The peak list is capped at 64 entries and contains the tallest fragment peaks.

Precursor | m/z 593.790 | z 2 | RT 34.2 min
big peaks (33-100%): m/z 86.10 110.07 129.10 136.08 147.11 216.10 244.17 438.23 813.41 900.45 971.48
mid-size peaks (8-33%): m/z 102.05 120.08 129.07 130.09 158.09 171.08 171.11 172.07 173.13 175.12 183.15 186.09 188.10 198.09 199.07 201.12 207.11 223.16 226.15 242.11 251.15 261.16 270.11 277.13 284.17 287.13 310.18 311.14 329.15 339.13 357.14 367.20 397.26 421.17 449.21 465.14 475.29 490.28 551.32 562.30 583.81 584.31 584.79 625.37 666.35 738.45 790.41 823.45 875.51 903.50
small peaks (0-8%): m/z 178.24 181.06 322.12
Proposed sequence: TNASFDIAGYK
Probability correct: 99%
Modifications: none
Elemental formula: C53H79N13O18
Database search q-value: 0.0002
Precursor neutral mass: 1185.565 Da
Peptide ends: one end was not made by the enzyme
Fragment matches: {"86.10": "imm. L/I", "120.08": "imm. F", "129.07": "int AG", "129.10": "y1-H2O", "130.09": "y1-NH3", "136.08": "imm. Y", "147.11": "y1", "158.09": "int NA-CO", "186.09": "int NA", "188.10": "a2", "198.09": "b2-H2O", "199.07": "b2-NH3", "216.10": "b2", "270.11": "b3-NH3", "287.13": "b3", "310.18": "y2", "357.14": "b4-NH3", "367.20": "y3", "421.17": "int ASFD", "438.23": "y4", "551.32": "y5", "584.79": "precursor-H2O^2", "666.35": "y6", "813.41": "y7", "900.45": "y8", "971.48": "y9"}

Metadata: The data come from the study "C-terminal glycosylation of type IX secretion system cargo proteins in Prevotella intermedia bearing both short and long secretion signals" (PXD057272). The sample analysed here came from Prevotella intermedia ATCC 25611 = DSM 20706. Sample details: strain: ATCC 25611; medium: brain-heart infusion and tryptic soy broth with hemin, vitamin K and cysteine; time: 24 h growth. Enzymatic digestion was performed using trypsin. The experiment used Orbitrap Fusion Lumos as its mass spectrometer.